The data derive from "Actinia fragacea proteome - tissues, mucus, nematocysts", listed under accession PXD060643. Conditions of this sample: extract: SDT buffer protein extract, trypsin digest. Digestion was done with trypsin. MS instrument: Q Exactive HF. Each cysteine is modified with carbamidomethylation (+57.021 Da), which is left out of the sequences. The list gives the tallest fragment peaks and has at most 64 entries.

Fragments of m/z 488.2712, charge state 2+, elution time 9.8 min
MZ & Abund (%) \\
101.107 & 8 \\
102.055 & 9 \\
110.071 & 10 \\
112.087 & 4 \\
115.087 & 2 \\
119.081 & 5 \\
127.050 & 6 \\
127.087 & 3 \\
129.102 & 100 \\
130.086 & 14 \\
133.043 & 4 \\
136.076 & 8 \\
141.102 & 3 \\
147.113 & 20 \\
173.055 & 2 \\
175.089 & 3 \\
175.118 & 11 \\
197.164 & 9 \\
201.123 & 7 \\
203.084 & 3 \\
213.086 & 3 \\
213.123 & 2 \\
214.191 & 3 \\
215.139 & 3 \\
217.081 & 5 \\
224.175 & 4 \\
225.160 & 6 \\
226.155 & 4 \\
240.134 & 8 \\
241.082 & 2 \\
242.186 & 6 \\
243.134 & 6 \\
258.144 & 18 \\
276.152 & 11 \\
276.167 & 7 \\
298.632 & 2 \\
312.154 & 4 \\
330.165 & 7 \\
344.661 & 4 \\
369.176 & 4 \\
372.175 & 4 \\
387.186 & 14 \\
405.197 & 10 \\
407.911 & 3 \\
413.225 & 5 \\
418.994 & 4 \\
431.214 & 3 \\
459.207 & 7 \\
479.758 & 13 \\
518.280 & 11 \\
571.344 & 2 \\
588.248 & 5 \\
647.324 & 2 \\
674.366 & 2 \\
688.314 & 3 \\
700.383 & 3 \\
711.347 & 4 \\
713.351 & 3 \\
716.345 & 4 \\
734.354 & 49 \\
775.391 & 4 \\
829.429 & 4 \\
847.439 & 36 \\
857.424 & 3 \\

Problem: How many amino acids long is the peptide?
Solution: It has 8 residues.

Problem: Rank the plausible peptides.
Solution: KLSEIEEK 99%

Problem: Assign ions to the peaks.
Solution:
| m/z | ion |
|---|---|
| 147.11 | y1+ |
| 276.15 | y2+ |
| 405.20 | y3+ |
| 518.28 | y4+ |
| 647.32 | y5+ |
| 734.35 | y6+ |
| 847.44 | y7+ |
| 242.19 | b2+ |
| 571.34 | b5+ |
| 700.38 | b6+ |
| 829.43 | b7+ |
| 129.10 | y1-H2O+ |
| 130.09 | y1-NH3+ |
| 258.14 | y2-H2O+ |
| 387.19 | y3-H2O+ |
| 716.35 | y6-H2O+ |
| 224.18 | b2-H2O+ |
| 225.16 | b2-NH3+ |
| 101.11 | a1+ |
| 214.19 | a2+ |
| 479.76 | precursor-NH3++ |
| 201.12 | internal-LS |
| 215.14 | internal-EI-CO |
| 217.08 | internal-SE |
| 243.13 | internal-EI |
| 312.15 | internal-LSE-H2O |
| 330.17 | internal-LSE |
| 372.18 | internal-EIE |
| 459.21 | internal-SEIE |
| 102.06 | Imm-E |

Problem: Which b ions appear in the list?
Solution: b2, b5, b6 and b7.

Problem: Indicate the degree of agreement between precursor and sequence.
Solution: Calc. m/z 488.2715, error -0.6 ppm.

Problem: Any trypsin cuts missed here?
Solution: 1 missed: after K1.

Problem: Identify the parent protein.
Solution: Major antigen-like (LOC116302485, A0A6P8ILG1, Actinia tenebrosa), residues 2610 to 2617.